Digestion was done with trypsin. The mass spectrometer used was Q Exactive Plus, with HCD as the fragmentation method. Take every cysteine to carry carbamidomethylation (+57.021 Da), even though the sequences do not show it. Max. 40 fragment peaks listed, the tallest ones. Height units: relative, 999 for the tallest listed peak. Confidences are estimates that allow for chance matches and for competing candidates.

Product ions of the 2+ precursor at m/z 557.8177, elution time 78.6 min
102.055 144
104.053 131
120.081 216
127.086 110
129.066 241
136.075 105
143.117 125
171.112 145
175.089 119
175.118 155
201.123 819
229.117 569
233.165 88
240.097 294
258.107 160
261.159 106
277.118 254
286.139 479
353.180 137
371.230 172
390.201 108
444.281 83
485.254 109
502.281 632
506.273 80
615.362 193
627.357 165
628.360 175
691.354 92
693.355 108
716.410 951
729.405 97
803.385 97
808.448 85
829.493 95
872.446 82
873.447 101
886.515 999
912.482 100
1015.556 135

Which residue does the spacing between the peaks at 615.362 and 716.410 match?
The match is threonine (T): gap 101.048, residue mass 101.048.

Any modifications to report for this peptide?
No modification to report.

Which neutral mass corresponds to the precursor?
1113.621 Da, which is the difference m/z − 1.00728 multiplied by 2.

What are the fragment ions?
175.118	y1 +R
502.281	y4 +PVM
615.362	y5 +I
716.410	y6 +T
829.493	y7 +I
886.515	y8 +G
1015.556	y9 +E
229.117	b2 +VE
286.139	b3 +G
485.254	y4-NH3
201.123	a2
143.117	int(GI-CO)
171.112	int(GI)
102.055	imm(E)
104.053	imm(M)

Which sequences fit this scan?
VEGITIPVMR (99%)

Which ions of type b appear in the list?
b2 and b3.

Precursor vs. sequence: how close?
Theory gives m/z 557.8181; the error is then -0.7 ppm.

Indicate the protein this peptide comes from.
Endopeptidase Clp (AXG93_1793s1010, A0A176WHW8), residues 1085 to 1094; it is shared, with other genes numbering 1.